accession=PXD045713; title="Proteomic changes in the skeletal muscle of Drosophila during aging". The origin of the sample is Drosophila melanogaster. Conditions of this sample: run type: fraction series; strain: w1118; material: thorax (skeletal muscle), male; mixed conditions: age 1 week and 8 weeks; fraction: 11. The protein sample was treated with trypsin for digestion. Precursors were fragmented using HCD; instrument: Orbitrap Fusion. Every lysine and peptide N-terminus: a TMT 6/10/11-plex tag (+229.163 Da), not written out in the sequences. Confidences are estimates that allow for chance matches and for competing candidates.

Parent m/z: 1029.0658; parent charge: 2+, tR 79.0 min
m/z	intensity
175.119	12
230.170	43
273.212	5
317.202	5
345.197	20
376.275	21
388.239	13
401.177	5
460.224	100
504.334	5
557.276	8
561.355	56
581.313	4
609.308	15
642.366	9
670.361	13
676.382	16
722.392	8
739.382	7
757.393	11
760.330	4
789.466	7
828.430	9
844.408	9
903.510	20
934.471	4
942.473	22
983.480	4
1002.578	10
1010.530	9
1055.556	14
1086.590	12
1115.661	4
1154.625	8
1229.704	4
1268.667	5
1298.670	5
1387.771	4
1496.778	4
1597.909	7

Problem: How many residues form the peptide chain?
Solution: A total of 15 residues.

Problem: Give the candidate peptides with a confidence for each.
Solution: DDPLSANLVNIDGQK
Match confidence: near certain, 99%

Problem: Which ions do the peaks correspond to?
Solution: intact tag (230.170), a(1) (317.202), b(1) (345.197), y(1) (376.275), b(2) (460.224), y(2) (504.334), b(3) (557.276), y(3) (561.355), y(10)-NH3++ (642.366), b(4) (670.361), y(4) (676.382), b(5)-H2O (739.382), b(5) (757.393), y(5) (789.466), b(6) (828.430), y(6) (903.510), b(7) (942.473), y(7) (1002.578), b(8) (1055.556), y(8) (1115.661), b(9) (1154.625), y(9) (1229.704), b(10) (1268.667), y(11) (1387.771), b(12) (1496.778), y(13) (1597.909)